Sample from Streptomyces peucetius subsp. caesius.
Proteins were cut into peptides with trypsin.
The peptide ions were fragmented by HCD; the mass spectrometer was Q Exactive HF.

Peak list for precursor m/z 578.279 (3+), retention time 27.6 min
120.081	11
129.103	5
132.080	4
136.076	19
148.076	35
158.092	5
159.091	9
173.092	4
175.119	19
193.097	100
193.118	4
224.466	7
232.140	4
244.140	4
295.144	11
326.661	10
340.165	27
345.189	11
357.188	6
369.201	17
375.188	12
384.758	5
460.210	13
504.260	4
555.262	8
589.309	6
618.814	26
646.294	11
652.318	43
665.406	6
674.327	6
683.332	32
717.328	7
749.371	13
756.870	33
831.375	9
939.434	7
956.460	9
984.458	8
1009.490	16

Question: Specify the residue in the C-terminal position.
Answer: R, arginine.

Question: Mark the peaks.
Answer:
175.119	y1 +R
232.140	y2 +G
369.201	y3 +H
555.262	y5 +GE
652.318	y6 +P
326.661	y6(2+)
749.371	y7 +P
375.188	y7(2+)
1009.490	y9 +PY
618.814	y11(2+) +AR
683.332	y12(2+) +E
756.870	y13(2+) +F
984.458	b7
158.092	y1-17
674.327	y12-18(2+)
193.097	a1
340.165	a2
956.460	a7
357.188	int. EAR
504.260	int. FEAR
120.081	Imm-F
136.076	Imm-Y

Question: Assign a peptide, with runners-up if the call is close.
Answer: (+57.02)-YFEARPYPPGEHGR
Probability: 0.90
Next best: -

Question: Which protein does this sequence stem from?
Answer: Small ribosomal subunit protein uS4 (rpsD, A0ABY6I291), residues 26 to 39.

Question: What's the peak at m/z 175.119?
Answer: That's y1 at m/z 175.119, in other words the last residue (R), charge 1+.